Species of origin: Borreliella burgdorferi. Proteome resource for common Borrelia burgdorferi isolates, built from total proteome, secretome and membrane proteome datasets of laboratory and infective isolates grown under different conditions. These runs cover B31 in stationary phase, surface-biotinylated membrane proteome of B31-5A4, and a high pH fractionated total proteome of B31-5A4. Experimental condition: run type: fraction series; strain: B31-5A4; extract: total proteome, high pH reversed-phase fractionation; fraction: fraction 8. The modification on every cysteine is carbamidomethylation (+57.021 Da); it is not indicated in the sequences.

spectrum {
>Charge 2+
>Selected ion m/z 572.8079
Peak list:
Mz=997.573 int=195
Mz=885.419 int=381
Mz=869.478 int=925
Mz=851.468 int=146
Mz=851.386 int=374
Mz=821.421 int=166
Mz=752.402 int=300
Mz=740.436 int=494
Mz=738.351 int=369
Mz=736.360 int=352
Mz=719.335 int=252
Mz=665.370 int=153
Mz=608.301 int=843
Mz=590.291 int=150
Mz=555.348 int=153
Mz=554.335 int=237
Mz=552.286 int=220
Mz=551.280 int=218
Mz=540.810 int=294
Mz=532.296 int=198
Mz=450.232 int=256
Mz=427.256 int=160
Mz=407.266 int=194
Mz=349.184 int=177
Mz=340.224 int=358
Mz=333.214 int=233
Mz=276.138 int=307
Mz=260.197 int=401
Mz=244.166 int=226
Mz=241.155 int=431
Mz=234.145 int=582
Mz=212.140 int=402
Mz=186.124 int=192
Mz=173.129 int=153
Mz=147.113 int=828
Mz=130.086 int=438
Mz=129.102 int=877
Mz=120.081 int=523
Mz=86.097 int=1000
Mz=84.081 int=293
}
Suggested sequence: M(ox)KESVFFIK (prob. 0.99)
Modified residues: oxidation on M1
Chemical formula: C54H85N11O14S
Matched intensity: 59%
Matched peaks: {"84.081": "Imm-K-NH3", "86.097": "Imm-L/I", "120.081": "Imm-F", "129.102": "y1-H2O+", "130.086": "y1-NH3+", "147.113": "y1+", "212.140": "b2-CH4SO+", "260.197": "y2+", "276.138": "b2+", "407.266": "y3+", "540.810": "prec-CH4SO++", "554.335": "y4+", "738.351": "b6+", "740.436": "y6+", "821.421": "b7-CH4SO+", "851.468": "y7-H2O+", "869.478": "y7+", "885.419": "b7+", "997.573": "y8+"}